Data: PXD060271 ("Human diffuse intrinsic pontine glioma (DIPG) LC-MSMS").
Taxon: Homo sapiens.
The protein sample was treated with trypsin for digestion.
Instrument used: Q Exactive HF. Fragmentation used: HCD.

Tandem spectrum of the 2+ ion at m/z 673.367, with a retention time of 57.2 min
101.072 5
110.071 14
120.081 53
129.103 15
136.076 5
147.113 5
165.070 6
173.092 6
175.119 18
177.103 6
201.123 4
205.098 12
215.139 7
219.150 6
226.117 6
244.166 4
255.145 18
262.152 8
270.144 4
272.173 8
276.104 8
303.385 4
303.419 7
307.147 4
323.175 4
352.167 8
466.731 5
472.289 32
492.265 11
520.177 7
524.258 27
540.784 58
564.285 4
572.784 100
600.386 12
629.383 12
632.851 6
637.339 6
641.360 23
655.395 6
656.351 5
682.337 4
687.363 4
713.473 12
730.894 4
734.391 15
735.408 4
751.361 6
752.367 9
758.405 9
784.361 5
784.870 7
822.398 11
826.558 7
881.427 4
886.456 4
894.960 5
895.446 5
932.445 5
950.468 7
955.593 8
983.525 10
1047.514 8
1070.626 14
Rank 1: M(+15.99)QDELLKPISR (confidence 0.99)
Modifications: oxidation on M1 | Formula: C57H100N16O19S | Bond coverage: 8 of 10 | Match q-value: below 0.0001 | Protein: Little elongation complex subunit 2 (ICE2, Q659A1) | Organism: Homo sapiens
Fragment matches:
m/z 175.12: y1
m/z 262.15: y2
m/z 472.29: y4
m/z 600.39: y5
m/z 713.47: y6
m/z 826.56: y7
m/z 955.59: y8
m/z 1070.63: y9
m/z 276.10: b2
m/z 520.18: b4
m/z 101.07: imm(Q)